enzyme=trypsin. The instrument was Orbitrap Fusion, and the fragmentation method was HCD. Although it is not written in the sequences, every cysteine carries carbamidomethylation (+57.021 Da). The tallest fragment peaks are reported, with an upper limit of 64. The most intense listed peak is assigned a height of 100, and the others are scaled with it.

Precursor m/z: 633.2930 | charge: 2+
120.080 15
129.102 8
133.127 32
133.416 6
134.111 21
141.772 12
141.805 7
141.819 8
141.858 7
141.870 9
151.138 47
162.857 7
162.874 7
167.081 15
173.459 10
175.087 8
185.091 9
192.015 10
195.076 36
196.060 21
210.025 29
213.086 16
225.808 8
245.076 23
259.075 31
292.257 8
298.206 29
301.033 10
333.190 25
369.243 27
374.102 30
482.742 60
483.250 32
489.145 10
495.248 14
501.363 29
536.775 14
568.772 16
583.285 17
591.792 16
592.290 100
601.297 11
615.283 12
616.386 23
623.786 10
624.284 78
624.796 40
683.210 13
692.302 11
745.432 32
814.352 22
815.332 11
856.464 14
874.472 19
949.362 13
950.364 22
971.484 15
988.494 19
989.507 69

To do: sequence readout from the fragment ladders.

With a charge of 2+, the precursor at m/z 633.2930 amounts to 1264.571 Da as a neutral molecule.

y fragments, read from the C-terminus, starting with one water and one proton (19.018):
y1 151.138: +132.120 = K(+4.03)
y2 298.206: +147.068 = F
y3 369.243: +71.037 = A
y4 501.363: +132.120 = K(+4.03)
y5 616.386: +115.023 = D
y6 745.432: +129.046 = E
y7 874.472: +129.040 = E
y8 989.507: +115.035 = D
Remaining mass between the last y ion and MH+: 276.07 = a gap that may be E + M(+15.99) (this step gives no order)

Sequence with mass gaps: [gap 276.07]DEEDK[Label:2H(4)]AFK[Label:2H(4)].

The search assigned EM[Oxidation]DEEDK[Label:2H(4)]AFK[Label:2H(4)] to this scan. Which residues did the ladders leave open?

276.07: EM[Oxidation], 276.078 by calculation
Calculated mass 1264.573 Da; observed 1264.571 Da.

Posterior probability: 0.99
Fragment assignments:
120.080 → immonium F
133.127 → y1-H2O
134.111 → y1-NH3
151.138 → y1
213.086 → b2-CH4SO
245.076 → int(DE)
259.075 → b2-H2O
298.206 → y2
369.243 → y3
374.102 → b3-H2O
489.145 → int(DEED)
501.363 → y4
536.775 → y9-CH4SO 2+
568.772 → y9 2+
601.297 → prec-CH4SO 2+
616.386 → y5
624.284 → prec-H2O 2+
745.432 → y6
856.464 → y7-H2O
874.472 → y7
950.364 → b8-H2O
971.484 → y8-H2O
989.507 → y8